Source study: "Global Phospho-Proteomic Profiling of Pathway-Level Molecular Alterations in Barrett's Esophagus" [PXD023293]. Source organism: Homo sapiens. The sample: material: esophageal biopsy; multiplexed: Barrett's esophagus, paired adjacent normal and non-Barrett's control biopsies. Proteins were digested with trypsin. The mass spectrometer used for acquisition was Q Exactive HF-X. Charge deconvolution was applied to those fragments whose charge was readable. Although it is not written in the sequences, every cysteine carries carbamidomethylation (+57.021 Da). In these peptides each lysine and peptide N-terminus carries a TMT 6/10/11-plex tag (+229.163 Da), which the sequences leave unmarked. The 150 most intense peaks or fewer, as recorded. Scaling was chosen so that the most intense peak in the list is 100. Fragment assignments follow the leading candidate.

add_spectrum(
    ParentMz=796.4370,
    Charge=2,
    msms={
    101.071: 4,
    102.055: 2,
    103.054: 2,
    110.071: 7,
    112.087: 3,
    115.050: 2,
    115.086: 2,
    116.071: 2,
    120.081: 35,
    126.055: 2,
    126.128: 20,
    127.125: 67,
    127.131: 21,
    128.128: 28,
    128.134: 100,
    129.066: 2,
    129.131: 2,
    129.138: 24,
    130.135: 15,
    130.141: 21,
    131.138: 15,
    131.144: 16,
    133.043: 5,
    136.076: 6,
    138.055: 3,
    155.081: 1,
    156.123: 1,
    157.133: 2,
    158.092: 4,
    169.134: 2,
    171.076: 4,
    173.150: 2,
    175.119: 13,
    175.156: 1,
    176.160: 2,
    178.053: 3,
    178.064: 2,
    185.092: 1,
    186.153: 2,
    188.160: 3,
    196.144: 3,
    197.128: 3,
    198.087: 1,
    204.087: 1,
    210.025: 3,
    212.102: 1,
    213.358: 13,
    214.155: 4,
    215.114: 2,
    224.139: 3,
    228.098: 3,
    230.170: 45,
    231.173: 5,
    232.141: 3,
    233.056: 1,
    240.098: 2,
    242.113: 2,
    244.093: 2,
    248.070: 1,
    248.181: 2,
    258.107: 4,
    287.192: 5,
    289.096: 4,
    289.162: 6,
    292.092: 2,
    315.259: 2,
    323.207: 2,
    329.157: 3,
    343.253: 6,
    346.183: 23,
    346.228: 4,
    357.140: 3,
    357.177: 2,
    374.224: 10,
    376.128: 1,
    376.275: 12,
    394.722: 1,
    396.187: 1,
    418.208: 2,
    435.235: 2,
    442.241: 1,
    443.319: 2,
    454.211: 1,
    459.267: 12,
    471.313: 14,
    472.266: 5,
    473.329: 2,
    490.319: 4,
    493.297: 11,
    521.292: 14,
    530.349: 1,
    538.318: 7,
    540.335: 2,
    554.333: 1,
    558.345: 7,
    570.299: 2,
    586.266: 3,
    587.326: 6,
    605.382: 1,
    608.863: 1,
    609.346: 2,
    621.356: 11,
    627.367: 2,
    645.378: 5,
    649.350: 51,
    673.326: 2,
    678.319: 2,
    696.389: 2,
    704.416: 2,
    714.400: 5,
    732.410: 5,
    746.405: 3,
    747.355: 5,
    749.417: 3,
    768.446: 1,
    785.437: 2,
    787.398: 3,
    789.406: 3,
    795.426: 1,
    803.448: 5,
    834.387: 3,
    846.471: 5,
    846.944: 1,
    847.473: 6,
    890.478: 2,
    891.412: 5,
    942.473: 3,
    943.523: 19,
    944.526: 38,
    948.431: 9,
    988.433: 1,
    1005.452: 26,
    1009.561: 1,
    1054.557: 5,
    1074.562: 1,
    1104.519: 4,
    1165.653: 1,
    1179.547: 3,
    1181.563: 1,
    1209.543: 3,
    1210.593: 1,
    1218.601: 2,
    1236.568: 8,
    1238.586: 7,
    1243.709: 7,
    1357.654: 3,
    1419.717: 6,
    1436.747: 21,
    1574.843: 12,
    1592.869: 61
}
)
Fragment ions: 376.28: y1; 490.32: y2; 749.42: y4; 846.47: y5; 943.52: y6; 472.27: y6++; 287.19: b1; 374.22: b2; 521.29: b3; 649.35: b4; 746.41: b5; 1054.56: y7-NH3; 346.23: a2; 493.30: a3; 621.36: a4; 454.21: PPVC internal; 101.07: immonium Q; 120.08: immonium F; 133.04: immonium C(cam); 230.17: cleaved tag; 126.13: reporter; 127.13: reporter; 127.13: reporter; 128.13: reporter; 128.13: reporter; 129.13: reporter; 129.14: reporter; 130.14: reporter; 130.14: reporter; 131.14: reporter; 131.14: reporter; 231.17: cleaved tag iso1
Putative IDs: {"GSFQPPVCNK": 0.99}
Mods: only the fixed ones; Formula: C65[13C]8H116N16[15N]2O19S; Monoisotopic mass: 1590.8594 Da; Explained intensity: 52%; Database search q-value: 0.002; Organism: Homo sapiens; Observed mass: 1590.859 Da; Residues whose order the peaks leave open: V7-C8